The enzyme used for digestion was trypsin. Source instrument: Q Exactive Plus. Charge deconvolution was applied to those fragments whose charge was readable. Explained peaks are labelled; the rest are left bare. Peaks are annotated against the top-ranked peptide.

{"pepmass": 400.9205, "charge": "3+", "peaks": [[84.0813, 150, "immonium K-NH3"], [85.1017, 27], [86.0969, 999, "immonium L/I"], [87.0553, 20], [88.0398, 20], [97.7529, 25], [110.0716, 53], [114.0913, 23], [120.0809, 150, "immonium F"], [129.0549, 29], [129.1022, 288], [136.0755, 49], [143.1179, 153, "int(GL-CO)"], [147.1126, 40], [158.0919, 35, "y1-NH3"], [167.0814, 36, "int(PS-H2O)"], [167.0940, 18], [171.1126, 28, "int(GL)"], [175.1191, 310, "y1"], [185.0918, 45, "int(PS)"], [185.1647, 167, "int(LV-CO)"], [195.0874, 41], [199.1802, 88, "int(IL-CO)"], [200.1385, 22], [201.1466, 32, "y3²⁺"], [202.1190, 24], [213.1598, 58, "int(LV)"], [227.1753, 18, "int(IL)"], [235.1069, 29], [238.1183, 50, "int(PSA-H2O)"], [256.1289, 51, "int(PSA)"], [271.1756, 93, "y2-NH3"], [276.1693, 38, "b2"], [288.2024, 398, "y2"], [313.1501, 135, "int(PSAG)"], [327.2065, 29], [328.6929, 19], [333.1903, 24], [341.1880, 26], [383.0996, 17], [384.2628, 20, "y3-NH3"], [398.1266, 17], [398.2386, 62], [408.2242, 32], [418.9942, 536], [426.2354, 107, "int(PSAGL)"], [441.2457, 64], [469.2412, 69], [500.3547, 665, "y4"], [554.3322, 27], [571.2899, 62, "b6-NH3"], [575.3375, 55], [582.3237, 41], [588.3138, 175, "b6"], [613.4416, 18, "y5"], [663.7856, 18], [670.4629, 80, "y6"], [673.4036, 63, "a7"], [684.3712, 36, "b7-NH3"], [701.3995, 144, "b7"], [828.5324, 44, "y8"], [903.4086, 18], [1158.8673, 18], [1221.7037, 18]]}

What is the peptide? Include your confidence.
1) FKPSAGLVILR, probability 98%

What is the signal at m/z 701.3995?
m/z 701.3995 is due to b7, that is, the first 7 residues (FKPSAGL), charge 1+.

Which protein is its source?
Peptidase M1 membrane alanine aminopeptidase domain-containing protein (SAMN05444388_104142, A0A1M5MDU4), residues 506 to 516; the same sequence is also encoded elsewhere (other genes: 1).

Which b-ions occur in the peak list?
b2, b6 and b7.

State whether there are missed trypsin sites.
It has none.